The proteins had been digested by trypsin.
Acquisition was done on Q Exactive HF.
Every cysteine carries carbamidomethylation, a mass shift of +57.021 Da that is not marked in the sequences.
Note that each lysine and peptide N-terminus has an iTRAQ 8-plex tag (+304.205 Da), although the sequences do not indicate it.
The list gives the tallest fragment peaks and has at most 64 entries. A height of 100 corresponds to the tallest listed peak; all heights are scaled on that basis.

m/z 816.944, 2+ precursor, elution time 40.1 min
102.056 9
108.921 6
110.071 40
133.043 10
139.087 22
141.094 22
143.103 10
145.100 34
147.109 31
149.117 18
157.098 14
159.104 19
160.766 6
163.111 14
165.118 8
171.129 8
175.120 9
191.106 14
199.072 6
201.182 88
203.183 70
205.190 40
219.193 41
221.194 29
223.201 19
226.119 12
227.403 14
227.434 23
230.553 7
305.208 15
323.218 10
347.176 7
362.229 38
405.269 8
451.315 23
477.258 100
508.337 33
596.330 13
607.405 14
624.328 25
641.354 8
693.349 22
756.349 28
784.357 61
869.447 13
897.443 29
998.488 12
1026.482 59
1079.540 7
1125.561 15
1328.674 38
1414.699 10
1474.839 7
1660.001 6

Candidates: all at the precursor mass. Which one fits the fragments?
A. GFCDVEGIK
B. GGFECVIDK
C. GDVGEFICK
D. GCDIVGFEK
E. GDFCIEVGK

The peptide is GDFCIEVGK (E).

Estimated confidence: 99%
Fragment matches: b2 at 477.26; b4 at 784.36; b6 at 1026.48; b1 at 362.23; y2 at 508.34; b5 at 897.44; b3 at 624.33; y1 at 451.32; b7 at 1125.56; y3 at 607.41; a5 at 869.45; a3 at 596.33; a6 at 998.49; imm(C(cam)) at 133.04; imm(E) at 102.06